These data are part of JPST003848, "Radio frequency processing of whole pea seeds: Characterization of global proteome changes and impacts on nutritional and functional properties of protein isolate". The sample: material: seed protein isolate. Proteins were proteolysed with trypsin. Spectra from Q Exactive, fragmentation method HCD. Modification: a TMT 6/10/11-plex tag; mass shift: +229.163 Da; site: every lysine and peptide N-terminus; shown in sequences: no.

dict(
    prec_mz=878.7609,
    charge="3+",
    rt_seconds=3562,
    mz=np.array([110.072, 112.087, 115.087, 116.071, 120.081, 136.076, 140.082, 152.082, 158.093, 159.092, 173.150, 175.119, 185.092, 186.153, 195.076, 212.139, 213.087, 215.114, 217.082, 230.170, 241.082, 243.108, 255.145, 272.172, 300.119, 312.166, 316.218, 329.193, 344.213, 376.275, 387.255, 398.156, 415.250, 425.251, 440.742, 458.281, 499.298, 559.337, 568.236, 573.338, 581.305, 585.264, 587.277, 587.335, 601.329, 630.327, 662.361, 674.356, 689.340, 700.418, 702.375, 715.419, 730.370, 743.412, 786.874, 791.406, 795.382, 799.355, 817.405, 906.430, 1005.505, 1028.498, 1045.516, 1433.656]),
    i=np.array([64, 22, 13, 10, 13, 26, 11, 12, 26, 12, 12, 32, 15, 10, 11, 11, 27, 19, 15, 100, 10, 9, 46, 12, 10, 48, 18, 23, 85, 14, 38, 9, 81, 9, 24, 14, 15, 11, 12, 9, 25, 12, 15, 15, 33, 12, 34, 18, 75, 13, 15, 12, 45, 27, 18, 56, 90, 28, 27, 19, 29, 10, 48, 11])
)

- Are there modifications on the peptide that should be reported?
  No, none to report.

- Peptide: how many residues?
  21 amino acid residues.

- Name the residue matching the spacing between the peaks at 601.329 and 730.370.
  Peak-to-peak difference 129.041; matches glutamate (E), residue mass 129.043.

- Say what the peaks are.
  175.119 = y1 +R; 272.172 = y2 +P; 329.193 = y3 +G; 499.298 = y5 +GL; 662.361 = y6 +Y; 791.406 = y7 +E; 906.430 = y8 +D; 1005.505 = y9 +V; 581.305 = y10^2 +R; 689.340 = y12^2 +SE; 795.382 = y14^2 +PD; 344.213 = b1 +N; 415.250 = b2 +A; 601.329 = b3 +W; 730.370 = b4 +E; 817.405 = b5 +S; 1045.516 = b7 +ID; 158.093 = y1-NH3; 255.145 = y2-NH3; 312.166 = y3-NH3; 425.251 = y4-NH3; 786.874 = y14-NH3^2; 316.218 = a1; 387.255 = a2; 573.338 = a3; 702.375 = a4; 185.092 = DP-CO internal; 213.087 = DP internal; 217.082 = ES internal; 300.119 = PDS internal; 585.264 = PDSER internal; 112.087 = immonium R-NH3; 136.076 = immonium Y; 159.092 = immonium W; 230.170 = tag ion

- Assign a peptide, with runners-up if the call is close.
  NAWESIDPDSERVDEYGLGPR (confident)

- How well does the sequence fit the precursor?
  By calculation the m/z is 878.7593, which means an error of +1.8 ppm.

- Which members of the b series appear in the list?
  b1, b2, b3, b4, b5 and b7.